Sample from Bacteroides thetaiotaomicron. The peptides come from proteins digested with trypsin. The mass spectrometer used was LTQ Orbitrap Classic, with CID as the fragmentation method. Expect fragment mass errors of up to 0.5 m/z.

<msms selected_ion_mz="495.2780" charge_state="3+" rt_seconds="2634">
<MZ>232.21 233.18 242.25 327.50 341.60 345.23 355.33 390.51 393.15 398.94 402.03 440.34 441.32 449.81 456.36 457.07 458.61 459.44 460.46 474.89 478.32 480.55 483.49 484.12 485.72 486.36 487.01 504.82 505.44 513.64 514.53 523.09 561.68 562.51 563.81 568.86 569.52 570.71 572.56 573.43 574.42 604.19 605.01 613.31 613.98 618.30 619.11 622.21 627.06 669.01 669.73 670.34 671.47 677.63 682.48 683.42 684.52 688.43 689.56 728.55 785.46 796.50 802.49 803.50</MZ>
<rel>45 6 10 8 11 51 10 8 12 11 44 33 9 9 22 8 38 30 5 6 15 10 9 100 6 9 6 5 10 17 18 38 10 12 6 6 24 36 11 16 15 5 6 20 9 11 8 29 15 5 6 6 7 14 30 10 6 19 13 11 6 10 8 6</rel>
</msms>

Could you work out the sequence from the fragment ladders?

Precursor m/z 495.2780, charge 3+, neutral mass 1482.812 Da.

Stepping through the y ions from the C-terminus, beginning from water plus a proton (19.018):
y2 232.21: +213.19 = possibly G + R, or N + V
y3 345.23: +113.02 = L/I
y5 573.43: +228.20 = possibly D + L/I, or E + V, or M + P, or N + N
y6 688.43: +115.00 = D
y7 802.49: +114.06 = N
What is left from the last y ion to MH+: 681.33 = a stretch of undetermined residues

Beginning at a proton (1.007), read the b ions from the N-terminus:
b2 242.25: +241.24 = possibly K/Q + L/I
b4 440.34: +198.09 = possibly P + T, or V + V
b5 569.52: +129.18 = E
b6 682.48: +112.96 = L/I
b7 796.50: +114.02 = N

Reading, N- to C-terminus: <241.24><198.09>ELND<228.20>L<213.19> (unresolved stretches are given as masses). Read L as L or I.

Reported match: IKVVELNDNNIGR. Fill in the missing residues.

IK accounts for the 241.24 gap (calc. 241.179).
VV accounts for the 198.09 gap (calc. 198.137).
NN accounts for the 228.20 gap (calc. 228.086).
GR accounts for the 213.19 gap (calc. 213.123).
The peptide's calculated mass is 1482.815 Da.

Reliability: firm
What each peak is: 232.21: y2 | 242.25: b2 | 345.23: y3 | 398.94: b7++ | 402.03: y7++ | 440.34: b4 | 441.32: b4 isotope | 456.36: b8++ | 458.61: y8++ | 513.64: b9++ | 523.09: y9++ | 569.52: b5 | 570.71: b10++ | 572.56: y10++ | 573.43: y5 | 622.21: y11++ | 627.06: b11++ | 682.48: b6 | 683.42: b6 isotope | 688.43: y6 | 785.46: y7-NH3 | 796.50: b7 | 802.49: y7 | 803.50: y7 isotope